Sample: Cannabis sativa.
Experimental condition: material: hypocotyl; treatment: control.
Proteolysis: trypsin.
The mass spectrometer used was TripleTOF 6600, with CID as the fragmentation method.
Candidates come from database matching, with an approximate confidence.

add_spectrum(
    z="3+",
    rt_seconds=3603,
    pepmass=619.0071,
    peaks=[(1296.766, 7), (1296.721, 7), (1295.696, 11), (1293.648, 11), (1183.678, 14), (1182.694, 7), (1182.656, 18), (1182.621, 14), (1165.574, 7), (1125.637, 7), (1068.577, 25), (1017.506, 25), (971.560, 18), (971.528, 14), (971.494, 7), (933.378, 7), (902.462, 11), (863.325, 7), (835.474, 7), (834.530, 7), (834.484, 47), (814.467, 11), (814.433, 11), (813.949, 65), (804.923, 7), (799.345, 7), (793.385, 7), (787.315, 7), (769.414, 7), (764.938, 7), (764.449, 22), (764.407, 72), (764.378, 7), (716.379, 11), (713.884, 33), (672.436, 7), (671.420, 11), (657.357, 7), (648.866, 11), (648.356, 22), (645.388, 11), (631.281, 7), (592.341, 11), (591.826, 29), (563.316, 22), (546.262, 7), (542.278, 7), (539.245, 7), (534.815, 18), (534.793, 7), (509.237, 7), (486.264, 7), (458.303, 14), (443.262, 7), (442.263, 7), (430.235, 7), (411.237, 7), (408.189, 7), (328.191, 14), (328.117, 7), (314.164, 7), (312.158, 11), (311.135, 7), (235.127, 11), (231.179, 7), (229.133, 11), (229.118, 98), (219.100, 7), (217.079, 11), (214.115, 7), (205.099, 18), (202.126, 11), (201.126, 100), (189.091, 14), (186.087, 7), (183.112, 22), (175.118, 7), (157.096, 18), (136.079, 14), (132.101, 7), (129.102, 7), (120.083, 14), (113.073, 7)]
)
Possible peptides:
#1 DLVTMLGGPHYNVLLGR: 99%
Formula: C83H135N23O23S; Matched intensity: 56%; Cleavages seen: 12 of 16; Species: Cannabis sativa; Observed mass: 1853.999 Da
Fragment ions:
y1: 175.118
a2: 201.126
a2 13C: 202.126
internal NV: 214.115
b2: 229.118
b3: 328.191
b4-H2O: 411.237
y4: 458.303
y8++: 486.264
y9++: 534.793
b5-H2O: 542.278
y10++: 563.316
y11++: 591.826
y12++: 648.356
y12++ 13C: 648.866
y6: 671.420
y13++: 713.884
y14++: 764.407
b8-H2O: 769.414
y15-H2O++: 804.923
y15++: 813.949
y7: 834.484
y7 13C: 835.474
y8: 971.528
y9: 1068.577
y10: 1125.637
y11-NH3: 1165.574
y11: 1182.621
y12: 1295.696
y12 13C: 1296.721